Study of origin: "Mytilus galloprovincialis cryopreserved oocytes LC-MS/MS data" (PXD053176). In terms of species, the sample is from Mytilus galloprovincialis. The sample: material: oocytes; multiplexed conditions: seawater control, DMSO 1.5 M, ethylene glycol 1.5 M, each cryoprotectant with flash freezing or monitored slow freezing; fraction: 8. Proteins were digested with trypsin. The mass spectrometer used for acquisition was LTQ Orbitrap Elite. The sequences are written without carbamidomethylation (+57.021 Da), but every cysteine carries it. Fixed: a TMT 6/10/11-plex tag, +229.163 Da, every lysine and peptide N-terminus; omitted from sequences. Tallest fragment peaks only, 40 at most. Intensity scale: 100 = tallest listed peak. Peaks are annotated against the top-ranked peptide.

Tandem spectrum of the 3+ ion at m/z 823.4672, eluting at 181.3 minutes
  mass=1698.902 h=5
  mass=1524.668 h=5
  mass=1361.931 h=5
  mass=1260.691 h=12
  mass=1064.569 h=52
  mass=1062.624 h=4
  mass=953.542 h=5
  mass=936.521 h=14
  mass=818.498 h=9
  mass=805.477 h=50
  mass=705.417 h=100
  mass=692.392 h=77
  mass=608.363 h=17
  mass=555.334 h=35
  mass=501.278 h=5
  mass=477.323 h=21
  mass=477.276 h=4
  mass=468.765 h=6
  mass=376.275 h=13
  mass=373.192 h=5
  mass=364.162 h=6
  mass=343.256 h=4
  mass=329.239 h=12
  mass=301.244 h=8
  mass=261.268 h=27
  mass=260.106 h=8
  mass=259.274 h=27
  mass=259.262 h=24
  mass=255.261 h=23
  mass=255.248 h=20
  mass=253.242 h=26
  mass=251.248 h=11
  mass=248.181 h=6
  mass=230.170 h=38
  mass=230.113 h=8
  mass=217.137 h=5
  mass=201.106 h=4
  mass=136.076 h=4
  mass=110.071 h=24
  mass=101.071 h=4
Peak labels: [(376.275, "y1 +K"), (477.323, "y2 +T"), (608.363, "y3 +M"), (705.417, "y4 +P"), (818.498, "y5 +I"), (1062.624, "y7 +ML"), (329.239, "b1 +V"), (555.334, "b3 +PE"), (692.392, "b4 +H"), (805.477, "b5 +L"), (936.521, "b6 +M"), (468.765, "b6²⁺"), (1064.569, "b7 +Q"), (1260.691, "b9-H2O"), (301.244, "a1"), (230.113, "int TQ"), (260.106, "int MQ"), (364.162, "int PEH"), (373.192, "int LMQ"), (101.071, "Q immonium"), (110.071, "H immonium"), (230.170, "intact tag")]
Peptide candidates:
#1 VPEHLMQITQMLIPMTK (99%)
Modified residues: only the fixed ones
Calculated monoisotopic mass: 2467.3771 Da
Bond coverage: 12 of 16
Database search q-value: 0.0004
Protein match: (3R)-3-hydroxyacyl-CoA dehydrogenase (MGAL_10B084189, A0A8B6CCU6)
Protein's organism: Mytilus galloprovincialis
Observed mass: 2467.380 Da
Order not fixed by the main ion series: P2-E3, I8-Q10, M11-L12